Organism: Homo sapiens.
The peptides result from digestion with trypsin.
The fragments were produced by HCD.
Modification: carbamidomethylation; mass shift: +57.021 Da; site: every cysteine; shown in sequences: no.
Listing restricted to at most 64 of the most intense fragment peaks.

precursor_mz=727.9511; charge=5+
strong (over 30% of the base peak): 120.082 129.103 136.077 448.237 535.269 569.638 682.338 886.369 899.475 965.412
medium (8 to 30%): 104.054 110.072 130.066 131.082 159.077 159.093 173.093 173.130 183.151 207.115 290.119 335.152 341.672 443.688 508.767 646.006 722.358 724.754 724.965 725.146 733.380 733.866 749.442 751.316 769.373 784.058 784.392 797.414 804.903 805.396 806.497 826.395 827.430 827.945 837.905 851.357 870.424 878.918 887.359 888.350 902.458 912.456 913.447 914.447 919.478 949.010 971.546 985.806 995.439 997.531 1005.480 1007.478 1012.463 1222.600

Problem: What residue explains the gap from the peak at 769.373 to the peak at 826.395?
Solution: The separation is 57.022, consistent with glycine (G) at residue mass 57.021.

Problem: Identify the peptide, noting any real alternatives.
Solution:
* SAMMKDSPFYQHYDLDLKDKPLGEGSFSICR, very strong

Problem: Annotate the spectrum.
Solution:
- y4+, 535.269
- imm. F, 120.082
- y5+, 682.338
- imm. Y, 136.077
- b16++, 965.412
- y15+++, 569.638
- y3+, 448.237
- y7+, 826.395
- imm. M, 104.054
- a2+, 131.082
- imm. H, 110.072
- b2+, 159.077
- b3+, 290.119
- y2+, 335.152
- y6+, 769.373
- y20+++ 13C, 784.392
- y9+, 1012.463
- b14++, 851.357
- b7+, 751.316
- y14++, 797.414
- y5++, 341.672
- y11+, 1222.600
- y20+++, 784.058
- y16-H2O++, 902.458
- b9+, 995.439

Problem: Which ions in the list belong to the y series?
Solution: y2, y3, y4, y5, y6, y7, y9, y11, y14, y15 and y20.